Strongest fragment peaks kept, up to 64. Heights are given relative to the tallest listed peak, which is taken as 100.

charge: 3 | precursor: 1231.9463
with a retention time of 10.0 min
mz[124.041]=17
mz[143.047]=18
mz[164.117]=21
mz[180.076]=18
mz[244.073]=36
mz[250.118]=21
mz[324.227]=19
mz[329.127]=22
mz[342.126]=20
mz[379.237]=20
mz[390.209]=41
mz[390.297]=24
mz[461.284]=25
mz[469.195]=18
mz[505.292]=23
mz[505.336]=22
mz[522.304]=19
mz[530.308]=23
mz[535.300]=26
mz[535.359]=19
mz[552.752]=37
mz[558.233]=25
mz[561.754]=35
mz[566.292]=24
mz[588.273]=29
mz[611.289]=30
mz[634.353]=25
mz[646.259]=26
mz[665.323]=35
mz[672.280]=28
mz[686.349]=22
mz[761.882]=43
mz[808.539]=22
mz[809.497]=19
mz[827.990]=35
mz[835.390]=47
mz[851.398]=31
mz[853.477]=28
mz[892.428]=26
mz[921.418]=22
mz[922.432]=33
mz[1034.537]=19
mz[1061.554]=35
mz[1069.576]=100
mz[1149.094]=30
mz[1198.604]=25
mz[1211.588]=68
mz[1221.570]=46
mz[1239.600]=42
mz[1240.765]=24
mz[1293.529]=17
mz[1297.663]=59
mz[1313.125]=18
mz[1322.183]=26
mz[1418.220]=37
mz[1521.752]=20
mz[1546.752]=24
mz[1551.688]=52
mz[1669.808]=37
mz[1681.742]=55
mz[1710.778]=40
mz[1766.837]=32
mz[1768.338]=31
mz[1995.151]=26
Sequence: (+304.21)-EAC(+57.02)GEAEAVATQC(+57.02)PAPLIHSVEPLTGPVDGGTR
ID confidence: 0.90
Mass error: +1.9 ppm
Intensity explained: 34%
Backbone bonds with an ion: 13 of 32
From protein: Plexin-B1 (PLXNB1, O43157)
Protein positions: 1055-1087
Neutral mass: 3692.817 Da
Ion assignments: 324.227: int PLI | 329.127: int C(+57.02)PA | 390.209: y4 | 461.284: int PLIH | 505.292: b2 | 665.323: b3 | 851.398: b5 | 922.432: b6 | 1069.576: y11 | 1198.604: y12 | 1221.570: b9 | 1239.600: b21-H2O²⁺ | 1297.663: y13 | 1313.125: b22²⁺ | 1322.183: y26²⁺ | 1418.220: b24²⁺ | 1521.752: y15 | 1681.742: b13

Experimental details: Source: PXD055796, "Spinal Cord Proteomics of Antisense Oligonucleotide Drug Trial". Species: Homo sapiens. Recorded for this sample: run type: fraction series; material: spinal cord tissue; extract: high-pH reversed-phase peptide fraction; fraction: 54. Protein cleavage by trypsin. Acquired on Orbitrap Astral with HCD.